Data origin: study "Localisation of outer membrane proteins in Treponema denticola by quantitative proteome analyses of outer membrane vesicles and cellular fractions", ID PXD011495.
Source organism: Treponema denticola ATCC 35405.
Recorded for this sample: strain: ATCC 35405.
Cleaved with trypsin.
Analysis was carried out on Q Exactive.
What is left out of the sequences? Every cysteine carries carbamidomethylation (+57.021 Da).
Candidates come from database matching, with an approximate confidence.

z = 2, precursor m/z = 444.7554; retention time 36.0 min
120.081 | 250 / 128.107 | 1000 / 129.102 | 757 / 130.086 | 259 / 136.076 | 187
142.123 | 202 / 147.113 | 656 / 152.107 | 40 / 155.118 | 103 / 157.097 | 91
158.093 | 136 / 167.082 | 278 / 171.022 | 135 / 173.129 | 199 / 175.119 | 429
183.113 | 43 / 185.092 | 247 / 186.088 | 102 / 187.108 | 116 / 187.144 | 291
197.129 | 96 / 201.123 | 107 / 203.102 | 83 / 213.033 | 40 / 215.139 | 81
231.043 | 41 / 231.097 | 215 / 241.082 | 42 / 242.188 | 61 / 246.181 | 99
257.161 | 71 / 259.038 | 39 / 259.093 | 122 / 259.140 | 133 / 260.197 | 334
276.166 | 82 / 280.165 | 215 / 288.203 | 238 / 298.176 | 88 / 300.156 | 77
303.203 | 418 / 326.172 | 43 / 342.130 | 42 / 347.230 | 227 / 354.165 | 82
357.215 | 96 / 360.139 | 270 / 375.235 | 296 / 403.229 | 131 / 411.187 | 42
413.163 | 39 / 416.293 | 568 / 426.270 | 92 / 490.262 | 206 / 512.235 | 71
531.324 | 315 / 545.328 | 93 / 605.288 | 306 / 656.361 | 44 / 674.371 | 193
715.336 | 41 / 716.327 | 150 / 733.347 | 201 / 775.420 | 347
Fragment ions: 147.11 -> y1 +K | 246.18 -> y2 +V | 303.20 -> y3 +G | 545.33 -> y5 +EI | 674.37 -> y6 +E | 775.42 -> y7 +T | 215.14 -> b2 +IT | 129.10 -> y1-H2O | 130.09 -> y1-NH3 | 656.36 -> y6-H2O | 197.13 -> b2-H2O | 326.17 -> b3-H2O | 187.14 -> a2 | 300.16 -> internal EIG | 342.13 -> internal TEE-H2O | 360.14 -> internal TEE
Proposed peptide: ITEEIGVK (confident)
Mods: none
Bond coverage: 6 of 7
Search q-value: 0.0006
Protein: Lipoprotein (TDE_2188, Q73KM9)
Residues: 286-293
Species: Treponema denticola
Neutral mass: 887.496 Da
Order not fixed by the main ion series: E4-I5